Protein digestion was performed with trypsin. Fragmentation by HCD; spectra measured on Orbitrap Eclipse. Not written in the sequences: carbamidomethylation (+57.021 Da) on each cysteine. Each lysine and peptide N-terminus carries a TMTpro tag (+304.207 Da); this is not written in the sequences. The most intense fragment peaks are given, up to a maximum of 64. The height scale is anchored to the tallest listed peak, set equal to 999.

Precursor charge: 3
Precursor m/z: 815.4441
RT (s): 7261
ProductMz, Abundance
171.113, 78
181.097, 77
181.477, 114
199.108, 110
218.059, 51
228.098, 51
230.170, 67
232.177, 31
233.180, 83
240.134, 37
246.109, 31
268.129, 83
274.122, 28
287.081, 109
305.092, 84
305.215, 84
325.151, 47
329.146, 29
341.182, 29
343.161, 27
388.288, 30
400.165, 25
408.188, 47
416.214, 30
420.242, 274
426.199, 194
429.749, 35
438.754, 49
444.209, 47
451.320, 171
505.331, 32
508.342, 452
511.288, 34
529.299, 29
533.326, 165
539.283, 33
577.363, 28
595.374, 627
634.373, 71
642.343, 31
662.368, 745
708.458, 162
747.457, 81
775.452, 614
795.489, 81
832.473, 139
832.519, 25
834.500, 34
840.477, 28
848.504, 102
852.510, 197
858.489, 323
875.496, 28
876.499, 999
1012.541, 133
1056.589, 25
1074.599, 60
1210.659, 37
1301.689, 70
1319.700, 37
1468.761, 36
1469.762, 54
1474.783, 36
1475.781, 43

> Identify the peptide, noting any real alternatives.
{"DLELTPTSGTLCGSLSGK": "high"}

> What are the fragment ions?
451.320 -> y(1) +K; 508.342 -> y(2) +G; 595.374 -> y(3) +S; 708.458 -> y(4) +L; 795.489 -> y(5) +S; 852.510 -> y(6) +G; 1012.541 -> y(7) +C; 420.242 -> b(1) +D; 533.326 -> b(2) +L; 662.368 -> b(3) +E; 775.452 -> b(4) +L; 876.499 -> b(5) +T; 1074.599 -> b(7) +PT; 1319.700 -> b(10) +SGT; 577.363 -> y(3)-H2O; 834.500 -> y(6)-H2O; 858.489 -> b(5)-H2O; 1056.589 -> b(7)-H2O; 1301.689 -> b(10)-H2O; 505.331 -> a(2); 634.373 -> a(3); 747.457 -> a(4); 848.504 -> a(5); 171.113 -> TP-CO internal; 181.097 -> TP-H2O internal; 199.108 -> TP internal; 218.059 -> CG internal; 228.098 -> TSG-H2O internal; 246.109 -> TSG internal; 274.122 -> LC internal; 287.081 -> CGS-H2O internal; 305.092 -> CGS internal; 343.161 -> PTSG internal; 444.209 -> PTSGT internal; 305.215 -> cleaved tag